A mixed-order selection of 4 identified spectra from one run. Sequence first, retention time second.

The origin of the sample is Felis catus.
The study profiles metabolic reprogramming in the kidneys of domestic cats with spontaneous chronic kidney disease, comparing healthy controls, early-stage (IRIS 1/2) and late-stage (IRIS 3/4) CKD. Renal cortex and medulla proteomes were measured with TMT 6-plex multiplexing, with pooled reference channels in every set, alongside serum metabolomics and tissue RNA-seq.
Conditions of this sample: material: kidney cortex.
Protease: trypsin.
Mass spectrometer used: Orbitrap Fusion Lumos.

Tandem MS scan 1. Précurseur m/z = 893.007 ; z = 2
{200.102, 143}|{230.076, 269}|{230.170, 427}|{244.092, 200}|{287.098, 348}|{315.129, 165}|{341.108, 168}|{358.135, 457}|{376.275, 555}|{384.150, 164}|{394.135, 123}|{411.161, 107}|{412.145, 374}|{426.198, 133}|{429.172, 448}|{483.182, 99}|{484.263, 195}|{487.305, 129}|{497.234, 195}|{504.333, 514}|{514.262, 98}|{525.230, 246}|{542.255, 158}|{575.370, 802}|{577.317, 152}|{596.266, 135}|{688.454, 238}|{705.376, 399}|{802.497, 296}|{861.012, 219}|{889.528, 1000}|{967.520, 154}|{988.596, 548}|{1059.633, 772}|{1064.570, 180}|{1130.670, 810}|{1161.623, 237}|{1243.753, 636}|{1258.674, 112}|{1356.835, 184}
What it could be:
- NDGAAILAAVSNIAQK[TMT6plex], 0.99
Interpreted peaks: 200.102 -> internal AQ, 230.076 -> b(2), 230.170 -> tag ion, 244.092 -> internal DGA, 287.098 -> b(3), 315.129 -> internal DGAA, 341.108 -> b(4)-NH3, 358.135 -> b(4), 376.275 -> y(1), 411.161 -> b(5)-H2O, 412.145 -> b(5)-NH3, 429.172 -> b(5), 487.305 -> y(2)-NH3, 504.333 -> y(2), 514.262 -> a(6), 525.230 -> b(6)-NH3, 542.255 -> b(6), 575.370 -> y(3), 688.454 -> y(4), 802.497 -> y(5), 889.528 -> y(6), 988.596 -> y(7), 1059.633 -> y(8), 1130.670 -> y(9), 1243.753 -> y(10), 1356.835 -> y(11)
RT: 143.6 min

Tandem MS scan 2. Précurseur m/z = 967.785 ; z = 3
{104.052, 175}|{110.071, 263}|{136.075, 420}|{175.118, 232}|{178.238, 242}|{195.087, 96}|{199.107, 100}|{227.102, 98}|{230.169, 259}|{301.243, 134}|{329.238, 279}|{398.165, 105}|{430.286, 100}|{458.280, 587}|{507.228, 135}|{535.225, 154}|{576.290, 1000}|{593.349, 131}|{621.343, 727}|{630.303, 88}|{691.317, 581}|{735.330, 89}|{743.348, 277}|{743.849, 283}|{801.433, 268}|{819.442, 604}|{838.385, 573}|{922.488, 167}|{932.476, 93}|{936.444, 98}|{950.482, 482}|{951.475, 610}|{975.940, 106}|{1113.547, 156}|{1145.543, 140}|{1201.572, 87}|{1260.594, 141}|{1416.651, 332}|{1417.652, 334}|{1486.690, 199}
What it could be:
- [TMT6plex]-VEYPTMYSTDPENGHLFN[Deamidated]C[Carbamidomethyl]IQR, 0.98
Interpreted peaks: 104.052 -> imm(M), 110.071 -> imm(H), 136.075 -> imm(Y), 175.118 -> y(1), 195.087 -> internal GH, 199.107 -> internal PT, 227.102 -> internal PE, 230.169 -> tag ion, 301.243 -> a(1), 329.238 -> b(1), 398.165 -> internal PENG, 430.286 -> a(2), 458.280 -> b(2), 535.225 -> internal PENGH, 576.290 -> y(4), 593.349 -> a(3), 621.343 -> b(3), 630.303 -> y(10)++, 691.317 -> y(5), 743.348 -> y(12)++, 743.849 -> y(12)++ isotope, 801.433 -> b(5)-H2O, 819.442 -> b(5), 838.385 -> y(6), 922.488 -> a(6), 932.476 -> b(6)-H2O, 950.482 -> b(6), 951.475 -> y(7), 975.940 -> b(15)++, 1113.547 -> b(7), 1145.543 -> y(9), 1416.651 -> b(10), 1417.652 -> b(10) isotope
RT: 123.5 min

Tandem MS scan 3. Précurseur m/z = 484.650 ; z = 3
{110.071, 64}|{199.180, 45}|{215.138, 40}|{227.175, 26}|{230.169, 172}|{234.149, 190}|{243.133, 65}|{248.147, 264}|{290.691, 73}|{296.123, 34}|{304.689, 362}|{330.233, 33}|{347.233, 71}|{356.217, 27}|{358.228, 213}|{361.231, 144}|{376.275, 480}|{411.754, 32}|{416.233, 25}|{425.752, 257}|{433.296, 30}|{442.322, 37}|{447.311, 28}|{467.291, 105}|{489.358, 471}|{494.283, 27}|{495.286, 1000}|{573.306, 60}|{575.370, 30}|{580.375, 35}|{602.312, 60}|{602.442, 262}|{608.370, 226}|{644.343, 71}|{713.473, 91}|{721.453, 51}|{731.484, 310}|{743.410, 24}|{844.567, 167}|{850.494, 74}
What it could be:
- [TMT6plex]-QHLLELLK[TMT6plex], 0.99
Interpreted peaks: 110.071 -> imm(H), 199.180 -> internal LL-CO, 215.138 -> internal LE-CO, 227.175 -> internal LL, 230.169 -> tag ion, 243.133 -> internal LE, 248.147 -> b(2)++, 304.689 -> b(3)++, 330.233 -> a(1), 356.217 -> internal LLE, 358.228 -> b(1), 361.231 -> b(4)++, 376.275 -> y(1), 425.752 -> b(5)++, 467.291 -> a(2), 489.358 -> y(2), 495.286 -> b(2), 580.375 -> a(3), 602.442 -> y(3), 608.370 -> b(3), 713.473 -> y(4)-H2O, 721.453 -> b(4), 731.484 -> y(4), 844.567 -> y(5), 850.494 -> b(5)
RT: 103.5 min

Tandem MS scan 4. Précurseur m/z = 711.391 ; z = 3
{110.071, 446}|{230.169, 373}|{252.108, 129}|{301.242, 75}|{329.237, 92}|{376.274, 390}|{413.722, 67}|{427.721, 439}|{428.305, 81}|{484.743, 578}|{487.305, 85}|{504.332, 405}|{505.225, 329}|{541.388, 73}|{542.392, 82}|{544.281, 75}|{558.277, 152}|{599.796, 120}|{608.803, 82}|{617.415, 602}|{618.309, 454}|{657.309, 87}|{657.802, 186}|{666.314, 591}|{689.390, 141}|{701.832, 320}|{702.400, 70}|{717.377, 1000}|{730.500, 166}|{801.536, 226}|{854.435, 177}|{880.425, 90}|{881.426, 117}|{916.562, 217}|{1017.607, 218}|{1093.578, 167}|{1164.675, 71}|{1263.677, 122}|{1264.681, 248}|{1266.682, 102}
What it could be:
- [TMT6plex]-C[Carbamidomethyl]DLVHNFTDAIIQK[TMT6plex], 0.99
Interpreted peaks: 110.071 -> imm(H), 230.169 -> tag ion, 252.108 -> internal HN, 376.274 -> y(1), 427.721 -> b(5)++, 484.743 -> b(6)++, 487.305 -> y(2)-NH3, 504.332 -> y(2), 505.225 -> b(2), 558.277 -> b(7)++, 599.796 -> b(8)-H2O++, 608.803 -> b(8)++, 617.415 -> y(3), 618.309 -> b(3), 657.309 -> b(9)-H2O++, 657.802 -> b(9)-NH3++, 666.314 -> b(9)++, 701.832 -> b(10)++, 717.377 -> b(4), 730.500 -> y(4), 801.536 -> y(5), 854.435 -> b(5), 916.562 -> y(6), 1017.607 -> y(7), 1164.675 -> y(8)
RT: 135.0 min